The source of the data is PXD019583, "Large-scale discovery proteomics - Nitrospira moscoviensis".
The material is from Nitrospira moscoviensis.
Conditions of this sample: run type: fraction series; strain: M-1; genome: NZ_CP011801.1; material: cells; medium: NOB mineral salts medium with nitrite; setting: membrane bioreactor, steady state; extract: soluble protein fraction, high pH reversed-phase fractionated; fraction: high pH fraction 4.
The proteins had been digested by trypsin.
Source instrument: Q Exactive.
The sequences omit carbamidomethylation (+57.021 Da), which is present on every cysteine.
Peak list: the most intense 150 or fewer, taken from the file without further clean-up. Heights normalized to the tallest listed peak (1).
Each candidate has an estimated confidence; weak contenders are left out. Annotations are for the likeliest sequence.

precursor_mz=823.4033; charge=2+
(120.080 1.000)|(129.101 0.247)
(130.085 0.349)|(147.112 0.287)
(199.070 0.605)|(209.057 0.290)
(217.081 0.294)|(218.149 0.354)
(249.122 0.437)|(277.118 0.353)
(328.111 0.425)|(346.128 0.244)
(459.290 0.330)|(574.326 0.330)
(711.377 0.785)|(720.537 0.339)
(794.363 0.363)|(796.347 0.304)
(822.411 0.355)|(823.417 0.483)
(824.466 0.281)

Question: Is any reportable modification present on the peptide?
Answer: No modifications to list.

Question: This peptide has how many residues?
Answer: Residue count: 14.

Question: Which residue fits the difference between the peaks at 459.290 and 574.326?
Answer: The residue mass of aspartate (D) is 115.027, which matches the gap of 115.036.

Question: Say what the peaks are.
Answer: 120.08: imm F; 129.10: y1-H2O; 130.09: y1-NH3; 147.11: y1; 199.07: b2-H2O; 217.08: b2; 218.15: y2; 249.12: int FT; 277.12: int EF; 328.11: b3-H2O; 346.13: b3; 459.29: y4; 574.33: y5; 711.38: y6

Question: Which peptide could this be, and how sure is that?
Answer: {"ESEFTDLLHDIQAK": "confident, 99%"}